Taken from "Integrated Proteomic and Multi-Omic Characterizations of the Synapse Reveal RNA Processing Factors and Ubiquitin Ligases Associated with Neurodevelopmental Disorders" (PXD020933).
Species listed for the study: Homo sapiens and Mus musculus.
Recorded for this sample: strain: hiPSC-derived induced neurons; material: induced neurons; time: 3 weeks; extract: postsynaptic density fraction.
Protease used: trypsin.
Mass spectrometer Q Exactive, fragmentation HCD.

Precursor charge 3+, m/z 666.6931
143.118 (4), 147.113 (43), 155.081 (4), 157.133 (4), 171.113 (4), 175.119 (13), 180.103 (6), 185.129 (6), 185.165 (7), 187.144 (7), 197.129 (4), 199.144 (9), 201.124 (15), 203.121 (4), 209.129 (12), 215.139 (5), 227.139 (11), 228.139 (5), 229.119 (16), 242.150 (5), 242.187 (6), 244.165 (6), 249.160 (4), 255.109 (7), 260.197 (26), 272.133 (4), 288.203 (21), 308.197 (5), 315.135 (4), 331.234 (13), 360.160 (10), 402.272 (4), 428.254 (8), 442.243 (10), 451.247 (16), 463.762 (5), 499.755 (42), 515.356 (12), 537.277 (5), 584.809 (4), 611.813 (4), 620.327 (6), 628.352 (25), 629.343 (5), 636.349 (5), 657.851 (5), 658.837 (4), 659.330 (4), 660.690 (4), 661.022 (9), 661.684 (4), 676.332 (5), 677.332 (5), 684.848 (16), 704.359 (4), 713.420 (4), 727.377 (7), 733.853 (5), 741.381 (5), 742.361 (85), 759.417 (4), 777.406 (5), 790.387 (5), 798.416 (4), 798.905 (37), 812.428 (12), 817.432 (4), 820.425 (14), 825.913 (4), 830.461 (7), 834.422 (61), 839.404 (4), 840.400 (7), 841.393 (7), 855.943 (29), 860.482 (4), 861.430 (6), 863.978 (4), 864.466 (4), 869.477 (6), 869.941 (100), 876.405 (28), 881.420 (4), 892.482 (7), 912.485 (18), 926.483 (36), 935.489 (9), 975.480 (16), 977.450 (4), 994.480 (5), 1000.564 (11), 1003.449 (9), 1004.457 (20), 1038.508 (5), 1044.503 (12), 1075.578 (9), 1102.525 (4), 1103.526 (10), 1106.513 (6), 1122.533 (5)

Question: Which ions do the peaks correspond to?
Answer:
  869.941 b16 2+
  742.361 b13 2+
  834.422 b15 2+
  147.113 y1
  499.755 b8 2+
  798.905 b14 2+
  926.483 b17 2+
  260.197 y2
  628.352 y17 3+
  229.119 VE internal
  684.848 b12 2+
  201.124 VE-CO internal
  331.234 y3
  515.356 y5
  1000.564 y10
  442.243 b7 2+
  661.022 p-NH3 3+
  255.109 b2-NH3
  727.377 b6
  830.461 y8
  185.129 LA internal
  620.327 b11 2+
  861.430 b16-NH3 2+
  242.187 y2-H2O
  733.853 b13-NH3 2+
  636.349 y12 2+
  242.150 GLA internal
  463.762 y9-NH3 2+
  1038.508 b9-NH3
  676.332 b12-NH3 2+
  790.387 b14-NH3 2+
  660.690 p-H2O 3+
  584.809 b10 2+
  143.118 GL-CO internal
  759.417 y7
  402.272 y4
  825.913 b15-NH3 2+
  863.978 y16 2+
  157.133 LA-CO internal
  272.133 b2
  611.813 b11-NH3 2+
  171.113 GL internal

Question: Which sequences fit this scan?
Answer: DRVQVERDGLAEDLAALK (0.99)